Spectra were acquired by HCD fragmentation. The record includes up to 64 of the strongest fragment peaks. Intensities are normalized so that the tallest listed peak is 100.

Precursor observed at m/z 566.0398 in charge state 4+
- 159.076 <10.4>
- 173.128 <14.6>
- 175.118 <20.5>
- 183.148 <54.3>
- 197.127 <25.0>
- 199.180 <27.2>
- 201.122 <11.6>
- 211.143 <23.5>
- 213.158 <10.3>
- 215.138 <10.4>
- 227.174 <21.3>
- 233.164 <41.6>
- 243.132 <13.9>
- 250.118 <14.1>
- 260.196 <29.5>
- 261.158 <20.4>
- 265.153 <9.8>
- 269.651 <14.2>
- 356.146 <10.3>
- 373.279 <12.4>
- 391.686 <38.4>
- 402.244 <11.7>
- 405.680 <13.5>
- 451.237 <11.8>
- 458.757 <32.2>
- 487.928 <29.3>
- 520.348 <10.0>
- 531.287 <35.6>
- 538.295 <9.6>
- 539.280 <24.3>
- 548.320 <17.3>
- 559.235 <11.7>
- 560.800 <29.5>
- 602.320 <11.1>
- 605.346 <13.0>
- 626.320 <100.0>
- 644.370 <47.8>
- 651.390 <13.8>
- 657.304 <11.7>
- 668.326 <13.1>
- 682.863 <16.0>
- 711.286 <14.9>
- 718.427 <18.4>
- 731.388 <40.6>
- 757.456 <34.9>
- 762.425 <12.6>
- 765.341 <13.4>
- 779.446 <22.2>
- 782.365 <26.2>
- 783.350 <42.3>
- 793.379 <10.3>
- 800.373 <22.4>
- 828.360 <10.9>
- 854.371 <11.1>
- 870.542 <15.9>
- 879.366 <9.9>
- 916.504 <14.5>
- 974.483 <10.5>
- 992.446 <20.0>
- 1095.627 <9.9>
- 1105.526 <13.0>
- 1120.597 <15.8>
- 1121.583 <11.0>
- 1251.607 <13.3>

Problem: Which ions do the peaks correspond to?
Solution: 260.196 -> y2 | 373.279 -> y3 | 520.348 -> y4 | 651.390 -> y5 | 779.446 -> y6 | 916.504 -> y7 | 458.757 -> y7²⁺ | 1120.597 -> y9 | 560.800 -> y9²⁺ | 626.320 -> y10²⁺ | 682.863 -> y11²⁺ | 731.388 -> y12²⁺ | 487.928 -> y12³⁺ | 800.373 -> b7 | 762.425 -> y6-NH3 | 538.295 -> b5-H2O | 539.280 -> b5-NH3 | 269.651 -> b5-H2O²⁺ | 668.326 -> b6-NH3 | 782.365 -> b7-H2O | 783.350 -> b7-NH3 | 391.686 -> b7-H2O²⁺ | 183.148 -> int PI-CO | 199.180 -> int LL-CO | 211.143 -> int PI | 227.174 -> int LL | 233.164 -> int FL-CO | 261.158 -> int FL

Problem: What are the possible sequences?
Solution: QLKADEDPIMGFHQMFLLK, 0.99

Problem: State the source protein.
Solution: Nuclear transport factor 2 (NUTF2, P61970), residues 88 to 106.